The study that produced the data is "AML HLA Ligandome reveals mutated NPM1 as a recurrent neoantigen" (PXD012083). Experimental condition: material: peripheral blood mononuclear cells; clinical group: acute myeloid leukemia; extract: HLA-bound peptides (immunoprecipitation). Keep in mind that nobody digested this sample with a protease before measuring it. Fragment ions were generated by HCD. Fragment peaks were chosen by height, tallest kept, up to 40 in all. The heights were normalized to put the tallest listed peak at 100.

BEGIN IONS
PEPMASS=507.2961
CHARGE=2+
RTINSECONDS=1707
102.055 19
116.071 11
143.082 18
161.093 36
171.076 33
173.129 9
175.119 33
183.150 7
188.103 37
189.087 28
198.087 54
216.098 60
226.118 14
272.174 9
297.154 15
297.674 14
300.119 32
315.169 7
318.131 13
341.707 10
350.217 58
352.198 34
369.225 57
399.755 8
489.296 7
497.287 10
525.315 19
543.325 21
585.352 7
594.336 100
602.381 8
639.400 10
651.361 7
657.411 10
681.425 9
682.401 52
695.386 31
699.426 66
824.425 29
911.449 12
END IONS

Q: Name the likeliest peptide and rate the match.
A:
1. NTVPLASRR - 0.99

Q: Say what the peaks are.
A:
175.119  y1+
188.103  a2+
198.087  b2-H2O+
216.098  b2+
297.154  b3-H2O+
315.169  b3+
341.707  y6-NH3++
350.217  y6++
399.755  y7++
489.296  y4+
525.315  internal PLASR
585.352  y5-NH3+
602.381  y5+
681.425  y6-H2O+
682.401  y6-NH3+
699.426  y6+
Probable second peptide in the scan: TSETPQPPR (2+), giving b2+ 189.087, y2+ 272.174, b3+ 318.131, y3+ 369.225, y4+ 497.287, y5+ 594.336, y6+ 695.386, y7+ 824.425